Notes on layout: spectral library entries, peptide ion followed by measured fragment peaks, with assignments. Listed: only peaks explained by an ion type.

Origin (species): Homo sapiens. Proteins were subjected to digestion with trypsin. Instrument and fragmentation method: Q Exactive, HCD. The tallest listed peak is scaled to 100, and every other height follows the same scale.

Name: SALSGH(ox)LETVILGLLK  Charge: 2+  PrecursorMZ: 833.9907
  [129.102, 15] [y1-18]
  [130.086, 14] [y1-17]
  [131.082, 24] [a2]
  [145.061, 9] [SG internal]
  [147.113, 30] [y1]
  [159.076, 53] [b2]
  [173.128, 8] [LS-28 internal]
  [201.123, 22] [LS internal]
  [254.150, 7] [b3-18]
  [260.197, 48] [y2]
  [272.160, 45] [b3]
  [284.197, 12] [ILG internal]
  [298.115, 38] [SGH(ox) internal]
  [341.182, 10] [b4-18]
  [359.192, 23] [b4]
  [373.280, 13] [y3]
  [397.281, 8] [ILGL internal]
  [411.198, 49] [LSGH(ox) internal]
  [430.302, 94] [y4]
  [543.386, 90] [y5]
  [569.268, 15] [b6]
  [645.893, 19] [y12-18^2]
  [656.470, 100] [y6]
  [682.351, 7] [b7]
  [689.408, 37] [y13-18^2]
  [698.413, 57] [y13^2]
  [745.949, 29] [y14-18^2]
  [754.956, 51] [y14^2]
  [755.539, 38] [y7]
  [811.393, 7] [b8]
  [824.987, 18] [parent-18^2]
  [856.586, 74] [y8]
  [894.429, 8] [b9-18]
  [985.628, 51] [y9]
  [993.499, 15] [b10-18]
  [1011.505, 8] [b10]
  [1098.712, 41] [y10]
  [1234.740, 54] [y11-17]
  [1251.766, 11] [y11]
  [1308.788, 59] [y12]
  [1377.808, 13] [y13-18]
  [1395.820, 85] [y13]
  [1508.906, 9] [y14]
Confidence: 0.90